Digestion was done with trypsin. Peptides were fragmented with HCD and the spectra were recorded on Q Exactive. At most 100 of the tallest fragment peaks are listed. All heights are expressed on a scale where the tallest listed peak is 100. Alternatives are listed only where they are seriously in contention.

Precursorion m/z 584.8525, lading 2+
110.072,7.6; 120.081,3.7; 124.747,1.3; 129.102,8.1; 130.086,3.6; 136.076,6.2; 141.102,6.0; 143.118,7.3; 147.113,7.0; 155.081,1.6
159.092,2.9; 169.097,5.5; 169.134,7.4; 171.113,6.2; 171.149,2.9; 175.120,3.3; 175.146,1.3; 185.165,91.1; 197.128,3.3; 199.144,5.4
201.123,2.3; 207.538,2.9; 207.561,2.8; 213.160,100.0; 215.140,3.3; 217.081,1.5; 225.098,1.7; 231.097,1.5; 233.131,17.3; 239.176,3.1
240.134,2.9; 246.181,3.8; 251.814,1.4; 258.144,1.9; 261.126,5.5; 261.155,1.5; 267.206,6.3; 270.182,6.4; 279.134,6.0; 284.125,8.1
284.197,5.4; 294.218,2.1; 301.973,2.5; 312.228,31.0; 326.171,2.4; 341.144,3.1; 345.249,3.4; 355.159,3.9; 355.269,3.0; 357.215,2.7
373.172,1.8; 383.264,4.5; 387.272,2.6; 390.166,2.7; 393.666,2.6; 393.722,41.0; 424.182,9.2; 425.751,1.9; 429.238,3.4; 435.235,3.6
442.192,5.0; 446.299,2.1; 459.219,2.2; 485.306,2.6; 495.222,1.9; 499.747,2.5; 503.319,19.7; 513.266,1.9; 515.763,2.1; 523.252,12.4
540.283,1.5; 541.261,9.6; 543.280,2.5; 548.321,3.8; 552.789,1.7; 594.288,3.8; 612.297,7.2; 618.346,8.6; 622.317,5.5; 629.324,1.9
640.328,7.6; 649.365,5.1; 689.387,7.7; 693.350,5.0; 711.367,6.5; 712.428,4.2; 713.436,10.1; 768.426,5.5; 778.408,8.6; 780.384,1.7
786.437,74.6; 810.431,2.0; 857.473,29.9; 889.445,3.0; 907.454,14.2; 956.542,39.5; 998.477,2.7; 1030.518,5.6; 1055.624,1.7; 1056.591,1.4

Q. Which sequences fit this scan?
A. IVVAPADGTVVK
Certainty: 99%
Close rivals: nothing close

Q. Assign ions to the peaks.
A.
  129.102 y1-H2O
  130.086 y1-NH3
  141.102 int AP-CO
  143.118 int VA-CO
  147.113 y1
  169.097 int AP
  171.113 int VA
  171.149 int VV-CO
  185.165 a2
  199.144 int VV
  201.123 int TV
  213.160 b2
  240.134 int APA
  246.181 y2
  258.144 int GTV
  270.182 int VVA
  284.125 int PAD
  294.218 b3-H2O
  312.228 b3
  341.144 int PADG
  345.249 y3
  355.159 int APAD
  355.269 a4
  357.215 int GTVV
  373.172 int DGTV
  383.264 b4
  393.722 y8(2+)
  429.238 y9(2+)
  442.192 int PADGT
  446.299 y4
  485.306 y5-H2O
  503.319 y5
  541.261 int PADGTV
  618.346 y6
  689.387 y7
  768.426 y8-H2O
  786.437 y8
  857.473 y9
  956.542 y10

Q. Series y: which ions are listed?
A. y1, y2, y3, y4, y5, y6, y7, y8, y9 and y10.